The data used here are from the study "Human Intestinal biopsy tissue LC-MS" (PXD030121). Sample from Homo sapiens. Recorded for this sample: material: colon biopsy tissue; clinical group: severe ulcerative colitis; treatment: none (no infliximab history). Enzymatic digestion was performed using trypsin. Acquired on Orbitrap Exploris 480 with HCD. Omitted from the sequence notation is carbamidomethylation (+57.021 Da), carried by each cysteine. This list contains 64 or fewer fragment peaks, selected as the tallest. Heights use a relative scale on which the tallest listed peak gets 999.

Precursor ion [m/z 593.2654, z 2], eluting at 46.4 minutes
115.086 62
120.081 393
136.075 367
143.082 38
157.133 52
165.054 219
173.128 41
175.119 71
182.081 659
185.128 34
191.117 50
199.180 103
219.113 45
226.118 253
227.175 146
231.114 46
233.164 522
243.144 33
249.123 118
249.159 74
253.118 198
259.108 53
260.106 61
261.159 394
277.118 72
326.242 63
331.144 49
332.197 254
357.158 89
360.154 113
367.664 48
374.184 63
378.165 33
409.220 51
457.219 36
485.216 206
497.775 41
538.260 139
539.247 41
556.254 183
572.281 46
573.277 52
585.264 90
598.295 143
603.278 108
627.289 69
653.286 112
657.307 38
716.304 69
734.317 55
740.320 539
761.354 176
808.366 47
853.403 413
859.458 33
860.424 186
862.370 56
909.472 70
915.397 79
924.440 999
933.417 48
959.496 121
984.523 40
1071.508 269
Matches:
#1 EFTPQMQAAY (prob. 99%)
PTMs: none; Formula: C53H76N12O17S; Intensity explained: 34%; Bonds covered: 7 of 9; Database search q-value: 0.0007; From protein: Hemoglobin subunit delta (HBD, P02042); Species: Homo sapiens; Neutral mass: 1184.516 Da; Peptide ends: one end was not made by the enzyme; Residues whose order the peaks leave open: E1-F2, P4-Q5
Fragment annotation:
y1: 182.08
F immonium: 120.08
Y immonium: 136.08
int PQMQ: 485.22
y2: 253.12
int PQMQA: 556.25
a2: 249.12
b3-H2O: 360.15
b5: 603.28
b5-H2O: 585.26
int PQM: 357.16
b8-H2O: 915.40
b2: 277.12
b6-H2O: 716.30
int PQMQAA: 627.29
b7: 862.37
b6: 734.32
b2-H2O: 259.11
int MQA: 331.14
b8: 933.42
y7: 808.37
b3: 378.17